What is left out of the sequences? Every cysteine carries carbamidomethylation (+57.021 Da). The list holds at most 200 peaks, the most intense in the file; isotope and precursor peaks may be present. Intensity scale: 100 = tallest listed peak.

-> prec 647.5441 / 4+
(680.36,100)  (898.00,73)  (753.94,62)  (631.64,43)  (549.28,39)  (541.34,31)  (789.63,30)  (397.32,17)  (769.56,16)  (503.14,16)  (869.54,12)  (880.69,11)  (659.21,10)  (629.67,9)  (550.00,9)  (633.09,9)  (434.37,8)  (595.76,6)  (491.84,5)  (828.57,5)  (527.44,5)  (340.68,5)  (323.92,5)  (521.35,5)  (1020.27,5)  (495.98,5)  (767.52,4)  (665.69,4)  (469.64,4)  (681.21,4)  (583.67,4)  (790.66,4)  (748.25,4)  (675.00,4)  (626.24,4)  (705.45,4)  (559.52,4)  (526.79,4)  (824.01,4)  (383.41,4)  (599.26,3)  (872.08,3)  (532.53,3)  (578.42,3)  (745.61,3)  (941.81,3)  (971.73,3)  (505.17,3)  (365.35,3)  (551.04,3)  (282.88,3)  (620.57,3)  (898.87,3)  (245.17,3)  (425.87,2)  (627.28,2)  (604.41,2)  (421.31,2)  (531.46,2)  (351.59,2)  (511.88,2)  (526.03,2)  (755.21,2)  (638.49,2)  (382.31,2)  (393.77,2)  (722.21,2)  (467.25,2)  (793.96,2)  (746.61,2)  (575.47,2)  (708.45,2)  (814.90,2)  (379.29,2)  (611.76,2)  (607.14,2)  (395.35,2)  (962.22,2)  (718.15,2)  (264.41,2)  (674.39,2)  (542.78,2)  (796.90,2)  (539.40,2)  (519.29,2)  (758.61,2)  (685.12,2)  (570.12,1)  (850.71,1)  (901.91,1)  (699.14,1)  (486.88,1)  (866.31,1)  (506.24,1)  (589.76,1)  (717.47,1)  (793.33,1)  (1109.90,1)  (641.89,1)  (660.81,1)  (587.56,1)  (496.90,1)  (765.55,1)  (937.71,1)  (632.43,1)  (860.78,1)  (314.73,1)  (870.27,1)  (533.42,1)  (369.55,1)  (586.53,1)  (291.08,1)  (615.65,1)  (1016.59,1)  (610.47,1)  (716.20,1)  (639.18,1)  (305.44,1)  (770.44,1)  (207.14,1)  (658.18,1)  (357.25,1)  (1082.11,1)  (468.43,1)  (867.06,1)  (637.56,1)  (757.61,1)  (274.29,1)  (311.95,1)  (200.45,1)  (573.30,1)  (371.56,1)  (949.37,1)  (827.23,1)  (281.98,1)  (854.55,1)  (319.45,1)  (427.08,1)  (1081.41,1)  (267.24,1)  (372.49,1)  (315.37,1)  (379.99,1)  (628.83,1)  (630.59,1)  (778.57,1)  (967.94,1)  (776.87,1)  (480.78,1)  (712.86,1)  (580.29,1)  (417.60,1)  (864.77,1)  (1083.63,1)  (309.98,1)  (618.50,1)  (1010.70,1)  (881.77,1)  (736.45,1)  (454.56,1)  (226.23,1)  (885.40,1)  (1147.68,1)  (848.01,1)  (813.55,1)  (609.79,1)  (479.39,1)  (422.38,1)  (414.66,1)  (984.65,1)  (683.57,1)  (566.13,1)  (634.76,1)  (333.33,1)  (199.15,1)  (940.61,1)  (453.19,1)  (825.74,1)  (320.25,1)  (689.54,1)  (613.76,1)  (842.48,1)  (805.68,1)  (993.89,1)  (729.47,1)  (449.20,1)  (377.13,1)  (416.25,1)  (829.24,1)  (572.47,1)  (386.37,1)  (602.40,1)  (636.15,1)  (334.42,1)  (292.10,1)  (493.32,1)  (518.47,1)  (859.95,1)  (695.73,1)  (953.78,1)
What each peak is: 421.31 y3, 422.38 y3 M+1, 549.28 b6 or b11 2+, 631.64 y10 2+, 680.36 y17 3+ or b19 3+, 767.52 b15 2+, 769.56 y20 3+, 824.01 b16 2+, 880.69 b17 2+
First choice: SGHPGLPM(+31.99)GCAPMAHILYDEVM(+15.99)R (prob. 0.60); else SGHPGLPMGCAPM(+31.99)AHILYDEVM(+15.99)R (prob. 0.25)
Localization is not certain.

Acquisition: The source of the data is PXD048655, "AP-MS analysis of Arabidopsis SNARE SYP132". Sample origin: Arabidopsis thaliana. The study identifies proteins that associate with the Arabidopsis plasma membrane SNARE SYP132. GFP-SYP132 and the control GPI-GFP were immunoprecipitated with GFP-trap from purified plasma membrane fractions, and the co-purified proteins were identified by LC-MS/MS. Recorded for this sample: material: plasma membrane fraction, GFP-trap co-immunoprecipitate. Digestion enzyme: trypsin. Measured on LTQ Orbitrap Elite (CID). Fragment m/z values are accurate only to about 0.5.